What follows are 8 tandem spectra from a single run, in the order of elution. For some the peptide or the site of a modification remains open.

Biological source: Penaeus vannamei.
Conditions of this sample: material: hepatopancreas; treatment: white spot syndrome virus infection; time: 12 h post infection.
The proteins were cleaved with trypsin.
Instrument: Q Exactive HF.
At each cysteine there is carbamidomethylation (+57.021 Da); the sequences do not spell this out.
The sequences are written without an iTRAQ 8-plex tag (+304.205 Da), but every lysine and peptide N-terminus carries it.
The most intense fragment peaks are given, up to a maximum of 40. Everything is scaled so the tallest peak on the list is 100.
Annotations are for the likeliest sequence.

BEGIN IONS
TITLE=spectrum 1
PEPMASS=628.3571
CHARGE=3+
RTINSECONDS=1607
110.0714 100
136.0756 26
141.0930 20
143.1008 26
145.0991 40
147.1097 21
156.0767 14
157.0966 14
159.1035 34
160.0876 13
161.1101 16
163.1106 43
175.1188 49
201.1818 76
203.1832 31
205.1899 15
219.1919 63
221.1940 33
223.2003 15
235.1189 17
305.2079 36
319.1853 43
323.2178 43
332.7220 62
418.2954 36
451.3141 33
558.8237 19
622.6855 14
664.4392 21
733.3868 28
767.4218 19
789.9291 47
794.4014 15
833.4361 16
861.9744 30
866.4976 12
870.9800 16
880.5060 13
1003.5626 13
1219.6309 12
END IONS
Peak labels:
ion	m/z
Imm-H	110.0714
Imm-Y	136.0756
y1	175.1188
y3++	332.7220
b1	418.2954
y7++	558.8237
prec-NH3+++	622.6855
y3	664.4392
y10++	733.3868
b4	767.4218
y5	866.4976
b5	880.5060
y6	1003.5626
b8	1219.6309
Likeliest peptide: IGYELHSDGKR
Posterior probability: 99%
Modifications: only the fixed ones
Calculated mass: 1882.0522 Da
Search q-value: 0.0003
Source protein: Bone morphogenetic protein (C7M84_011051, A0A3R7M9E3)
Order taken from the database: G2-E4, S7-D8, G9-K10

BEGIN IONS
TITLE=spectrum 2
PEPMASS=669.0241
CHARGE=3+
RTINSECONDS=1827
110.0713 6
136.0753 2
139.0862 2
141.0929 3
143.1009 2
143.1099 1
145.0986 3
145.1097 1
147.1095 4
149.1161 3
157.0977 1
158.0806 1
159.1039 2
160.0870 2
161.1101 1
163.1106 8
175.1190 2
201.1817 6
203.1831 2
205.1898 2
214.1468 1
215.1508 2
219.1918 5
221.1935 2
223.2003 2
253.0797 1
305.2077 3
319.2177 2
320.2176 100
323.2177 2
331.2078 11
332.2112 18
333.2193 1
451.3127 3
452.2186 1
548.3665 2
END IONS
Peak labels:
ion	m/z
Imm-H	110.0713
y1	451.3127
Likeliest peptide: HFNDEIHDELK
Posterior probability: 60%

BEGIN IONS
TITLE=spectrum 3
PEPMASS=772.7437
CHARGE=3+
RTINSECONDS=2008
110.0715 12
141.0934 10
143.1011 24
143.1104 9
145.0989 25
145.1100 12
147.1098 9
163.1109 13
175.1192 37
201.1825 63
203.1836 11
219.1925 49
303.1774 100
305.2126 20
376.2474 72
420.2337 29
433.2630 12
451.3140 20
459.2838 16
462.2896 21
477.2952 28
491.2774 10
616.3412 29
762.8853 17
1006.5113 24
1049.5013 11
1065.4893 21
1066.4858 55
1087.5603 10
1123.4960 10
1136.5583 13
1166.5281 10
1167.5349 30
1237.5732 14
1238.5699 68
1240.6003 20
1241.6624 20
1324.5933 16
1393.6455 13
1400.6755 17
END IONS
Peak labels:
ion	m/z
y1	175.1192
cleaved tag	305.2126
b3++	462.2896
b2	491.2774
y10	1136.5583
y12	1393.6455
Likeliest peptide: GEKPCPETEASFLSR
Posterior probability: 90%
Modifications: only the fixed ones
Calculated mass: 2315.2041 Da
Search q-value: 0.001
Source protein: Putative multidrug resistance-associated protein 1 isoform X2 (C7M84_011414, A0A423T1E9)
Order taken from the database: G1-E2, P4-C5, P6-S14

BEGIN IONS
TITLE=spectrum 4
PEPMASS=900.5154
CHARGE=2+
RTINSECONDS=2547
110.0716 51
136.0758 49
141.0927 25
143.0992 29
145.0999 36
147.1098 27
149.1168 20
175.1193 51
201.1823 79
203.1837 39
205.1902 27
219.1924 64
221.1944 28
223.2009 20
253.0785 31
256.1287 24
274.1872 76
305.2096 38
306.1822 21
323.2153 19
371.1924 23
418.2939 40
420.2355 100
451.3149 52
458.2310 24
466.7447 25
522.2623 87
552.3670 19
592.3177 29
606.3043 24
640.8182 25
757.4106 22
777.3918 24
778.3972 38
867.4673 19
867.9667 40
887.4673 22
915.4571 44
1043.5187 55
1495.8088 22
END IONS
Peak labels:
ion	m/z
b1	420.2355
y1	451.3149
y2	552.3670
b4	777.3918
Likeliest peptide: DIEDTVSAITK
Posterior probability: 90%
Modifications: only the fixed ones
Calculated mass: 1799.0138 Da
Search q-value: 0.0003
Source protein: Heat shock protein (C7M84_025106, A0A423TZ62)
Order taken from the database: I2-D4, T5-I9

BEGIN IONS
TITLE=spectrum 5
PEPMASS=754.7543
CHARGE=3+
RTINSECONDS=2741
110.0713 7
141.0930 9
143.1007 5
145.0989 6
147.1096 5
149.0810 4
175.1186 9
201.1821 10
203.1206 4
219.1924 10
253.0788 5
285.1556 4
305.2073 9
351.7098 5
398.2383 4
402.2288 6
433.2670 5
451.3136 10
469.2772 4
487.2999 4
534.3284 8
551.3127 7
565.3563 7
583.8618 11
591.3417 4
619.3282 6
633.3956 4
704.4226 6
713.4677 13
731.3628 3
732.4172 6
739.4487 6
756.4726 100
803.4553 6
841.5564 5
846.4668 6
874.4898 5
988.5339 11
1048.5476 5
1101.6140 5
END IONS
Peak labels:
ion	m/z
Imm-H	110.0713
y3++	351.7098
b1	433.2670
y1	451.3136
y2	565.3563
a3	591.3417
b3	619.3282
a4	704.4226
b4	732.4172
b5	803.4553
y5	846.4668
b6	874.4898
b7	988.5339
y7	1048.5476
b8	1101.6140
Likeliest peptide: QADLAANLIAMGSHNK
Posterior probability: 99%
Modifications: only the fixed ones
Calculated mass: 2261.2412 Da
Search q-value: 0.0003
Source protein: Dual oxidase 2 (C7M84_007989, A0A423TAV6)
Order taken from the database: A2-D3, A10-M11, G12-S13

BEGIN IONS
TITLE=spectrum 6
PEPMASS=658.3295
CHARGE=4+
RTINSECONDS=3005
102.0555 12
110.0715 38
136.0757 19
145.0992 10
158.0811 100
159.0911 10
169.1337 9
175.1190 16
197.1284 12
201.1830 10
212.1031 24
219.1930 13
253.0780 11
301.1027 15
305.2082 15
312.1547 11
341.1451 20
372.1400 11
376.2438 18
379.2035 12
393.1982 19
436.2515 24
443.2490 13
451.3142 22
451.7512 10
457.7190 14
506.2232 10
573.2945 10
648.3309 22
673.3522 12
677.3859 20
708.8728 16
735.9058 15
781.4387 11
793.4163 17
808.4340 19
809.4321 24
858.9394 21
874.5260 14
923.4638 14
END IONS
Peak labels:
ion	m/z
Imm-E	102.0555
Imm-H	110.0715
y1	175.1190
b4++	393.1982
b1	436.2515
b5++	457.7190
b3	648.3309
y12++	735.9058
y13++	793.4163
y14++	858.9394
y15++	923.4638
Likeliest peptide: MPDHEMDQILSNIRDENLR
Posterior probability: 90%
Modifications: only the fixed ones
Calculated mass: 2629.2895 Da
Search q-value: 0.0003
Source protein: U5 small nuclear ribonucleoprotein 200 kDa helicase (C7M84_022052, A0A3R7Q335)
Order taken from the database: P2-D3, Q8-L18

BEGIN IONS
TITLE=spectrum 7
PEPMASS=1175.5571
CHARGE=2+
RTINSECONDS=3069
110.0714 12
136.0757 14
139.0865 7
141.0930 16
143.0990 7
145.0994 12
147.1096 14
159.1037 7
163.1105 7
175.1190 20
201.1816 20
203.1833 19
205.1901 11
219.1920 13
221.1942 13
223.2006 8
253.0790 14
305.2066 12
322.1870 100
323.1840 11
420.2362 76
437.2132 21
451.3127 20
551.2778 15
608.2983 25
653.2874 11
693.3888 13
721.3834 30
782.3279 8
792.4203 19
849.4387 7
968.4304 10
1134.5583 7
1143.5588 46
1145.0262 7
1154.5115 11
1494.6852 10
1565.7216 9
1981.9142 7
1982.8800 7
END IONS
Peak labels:
ion	m/z
y1	175.1190
y2	322.1870
b1	420.2362
y3	437.2132
b2	551.2778
b3	608.2983
y5	653.2874
a4	693.3888
b4	721.3834
y6	782.3279
b5	792.4203
b6	849.4387
y8	968.4304
y9	1154.5115
y13-CH4SO	1494.6852
y14-CH4SO	1565.7216
Likeliest peptide: DMGLAGTM[+15.9949]VWSVETDDFR
Posterior probability: 99%
Modifications: oxidation on M8
Calculated mass: 2349.0924 Da
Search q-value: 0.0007
Source protein: Chitinase (C7M84_014266, A0A3R7LZP9)
Order taken from the database: T7-V9, S11-V12, T14-D15

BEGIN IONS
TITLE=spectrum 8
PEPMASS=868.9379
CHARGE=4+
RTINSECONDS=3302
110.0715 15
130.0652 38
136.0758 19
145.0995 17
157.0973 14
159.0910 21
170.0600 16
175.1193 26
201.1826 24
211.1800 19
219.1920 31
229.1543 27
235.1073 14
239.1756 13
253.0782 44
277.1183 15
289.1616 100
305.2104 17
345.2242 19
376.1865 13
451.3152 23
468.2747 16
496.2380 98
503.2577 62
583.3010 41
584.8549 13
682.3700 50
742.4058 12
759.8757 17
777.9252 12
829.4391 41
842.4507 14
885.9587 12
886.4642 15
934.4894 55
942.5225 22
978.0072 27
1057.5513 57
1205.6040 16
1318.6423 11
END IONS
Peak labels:
ion	m/z
Imm-Y	136.0758
y1	175.1193
cleaved tag	305.2104
y3	345.2242
internal-FLD	376.1865
b1	468.2747
b2	583.3010
y7++	584.8549
b3	682.3700
y10++	742.4058
y11++	777.9252
b4	829.4391
y12++	842.4507
y13++	885.9587
y13++ isotope	886.4642
y14++	934.4894
b5	942.5225
y15++	978.0072
b6	1057.5513
Likeliest peptide: YDVFLDFENASPSEAEADLYKDVAR
Posterior probability: 99%
Modifications: only the fixed ones
Calculated mass: 3471.7296 Da
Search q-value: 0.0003
Source protein: CYRIA/CYRIB Rac1 binding domain-containing protein (C7M84_008367, A0A3R7QNP3)
Order taken from the database: F7-A10, E16-D18, L19-D22, V23-A24